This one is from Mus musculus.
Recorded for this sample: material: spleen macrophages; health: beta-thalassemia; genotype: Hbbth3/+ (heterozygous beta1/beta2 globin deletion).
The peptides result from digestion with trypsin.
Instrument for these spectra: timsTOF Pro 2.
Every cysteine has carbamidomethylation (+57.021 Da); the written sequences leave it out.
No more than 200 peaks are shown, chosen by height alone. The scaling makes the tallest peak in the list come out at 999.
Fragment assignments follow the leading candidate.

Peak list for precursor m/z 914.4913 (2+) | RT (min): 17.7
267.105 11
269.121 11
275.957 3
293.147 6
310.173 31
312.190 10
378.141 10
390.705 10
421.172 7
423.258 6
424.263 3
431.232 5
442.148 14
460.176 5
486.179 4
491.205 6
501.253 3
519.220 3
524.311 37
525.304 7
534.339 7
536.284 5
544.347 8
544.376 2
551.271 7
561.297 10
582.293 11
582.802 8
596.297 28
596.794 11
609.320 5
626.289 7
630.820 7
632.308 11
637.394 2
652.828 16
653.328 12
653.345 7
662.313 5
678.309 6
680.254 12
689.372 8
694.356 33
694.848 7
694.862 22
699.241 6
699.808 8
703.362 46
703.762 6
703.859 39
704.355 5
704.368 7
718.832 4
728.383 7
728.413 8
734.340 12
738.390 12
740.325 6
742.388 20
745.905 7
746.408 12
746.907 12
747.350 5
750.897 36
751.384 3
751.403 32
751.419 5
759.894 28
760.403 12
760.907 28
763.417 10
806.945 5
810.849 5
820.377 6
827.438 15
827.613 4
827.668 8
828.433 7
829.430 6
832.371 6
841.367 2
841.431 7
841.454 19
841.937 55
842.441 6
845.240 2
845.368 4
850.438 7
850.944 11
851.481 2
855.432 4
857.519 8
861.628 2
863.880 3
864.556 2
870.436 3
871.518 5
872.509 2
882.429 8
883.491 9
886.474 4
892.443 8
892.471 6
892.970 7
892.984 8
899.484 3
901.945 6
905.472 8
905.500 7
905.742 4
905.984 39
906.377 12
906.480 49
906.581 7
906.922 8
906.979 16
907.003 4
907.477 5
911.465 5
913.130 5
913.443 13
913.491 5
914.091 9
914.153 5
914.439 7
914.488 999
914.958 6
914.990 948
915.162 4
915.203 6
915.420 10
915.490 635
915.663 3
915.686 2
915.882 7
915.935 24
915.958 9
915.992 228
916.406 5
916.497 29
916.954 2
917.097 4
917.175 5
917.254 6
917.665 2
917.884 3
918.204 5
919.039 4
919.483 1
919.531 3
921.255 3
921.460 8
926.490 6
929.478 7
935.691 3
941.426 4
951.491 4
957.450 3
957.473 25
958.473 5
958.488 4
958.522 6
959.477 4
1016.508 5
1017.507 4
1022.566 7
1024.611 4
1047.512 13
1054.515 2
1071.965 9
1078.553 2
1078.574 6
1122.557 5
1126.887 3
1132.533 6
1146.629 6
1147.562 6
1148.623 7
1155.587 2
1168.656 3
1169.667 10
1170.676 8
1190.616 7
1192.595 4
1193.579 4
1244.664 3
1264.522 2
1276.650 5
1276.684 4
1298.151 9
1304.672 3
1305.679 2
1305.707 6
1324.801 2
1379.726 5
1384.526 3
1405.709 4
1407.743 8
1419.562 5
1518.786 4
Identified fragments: 914.488 -> parent^2, 914.990 -> parent^2 M+1, 906.480 -> parent-17^2 M+1, 703.362 -> b13^2, 905.984 -> parent-17^2, 703.859 -> b13^2 M+1, 524.311 -> y4, 750.897 -> b14-18^2, 694.356 -> b13-18^2, 751.403 -> b14-18^2 M+1, 310.173 -> y2, 596.297 -> b11^2, 759.894 -> b14^2, 957.473 -> b9, 694.862 -> b13-18^2 M+1, 652.828 -> b12^2, 906.979 -> parent-17^2 M+2, 760.403 -> b14^2 M+1, 653.328 -> b12^2 M+1, 596.794 -> b11^2 M+1, 763.417 -> y13^2, 905.472 -> parent-18^2, 929.478 -> a9, 704.368 -> b13^2 M+2, 694.848 -> b13-17^2, 841.431 -> b15^2, 293.147 -> y2-17, 740.325 -> b7-17, 423.258 -> y3, 842.441 -> a8, 958.522 -> y8, 907.477 -> parent-17^2 M+3, 958.473 -> b9 M+1, 806.945 -> y14^2, 704.355 -> b13^2 M+2, 871.518 -> y7, 959.477 -> b9 M+2, 1405.709 -> b13, 1518.786 -> b14, 870.436 -> b8, 1168.656 -> y10, 424.263 -> y3 M+1, 751.384 -> b14-17^2, 1304.672 -> b12, 637.394 -> y5, 1054.515 -> b10, 1305.679 -> b12 M+1
Match: NTSSNRPLSPHLTIYK
Reliability: confident
PTMs: none; Error: +2.3 ppm; Intensity explained: 57%; Bond coverage: 11 of 15; Species: Mus musculus; Residues the ladder does not order: N1-T2, S4-R6, P7-L8